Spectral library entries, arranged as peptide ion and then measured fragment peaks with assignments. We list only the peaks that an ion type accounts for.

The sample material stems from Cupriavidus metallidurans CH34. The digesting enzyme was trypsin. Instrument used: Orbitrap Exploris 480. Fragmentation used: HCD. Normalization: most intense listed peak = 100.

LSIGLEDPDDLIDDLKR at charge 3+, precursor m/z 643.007
173.129	79	a2
175.119	100	y1
183.113	21	b2-18
201.123	57	b2
258.145	40	internal-SIG
328.115	48	internal-DPD
416.299	29	y3
531.320	22	y4
600.317	64	y10^2
646.351	55	y5
759.436	62	y6
987.545	35	y8
1314.650	29	y11
ID confidence: 0.99

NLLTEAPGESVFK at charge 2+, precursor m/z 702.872
147.113	11	y1
187.144	4	internal-LT-28
200.139	100	a2
215.139	8	internal-LT
228.134	47	b2
231.098	6	internal-TE
284.123	15	internal-PGE
294.181	9	y2
341.219	28	b3
371.156	11	internal-PGES
470.224	8	internal-PGESV
480.281	15	y4
617.296	5	internal-PGESVF
666.343	5	y6
745.386	4	y7-18
763.398	69	y7
834.437	25	y8
963.477	12	y9
1064.527	30	y10
1177.607	17	y11
ID confidence: 0.99

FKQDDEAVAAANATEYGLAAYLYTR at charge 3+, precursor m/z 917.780
231.098	12	internal-TE
242.149	15	internal-AVA
244.092	14	internal-QD
257.125	18	internal-AAN
265.118	13	internal-YT
276.168	27	b2
439.232	25	y3
502.739	17	b9^2
552.311	19	y4
715.378	50	y5
786.415	63	y6
834.360	24	b7
857.451	85	y7
933.428	29	b8
970.539	42	y8
1004.469	20	b9
1027.556	100	y9
1075.510	22	b10
1108.048	13	y21-18^2
1146.555	15	b11
1190.620	86	y10
1319.655	33	y11
1420.694	35	y12
ID confidence: 0.99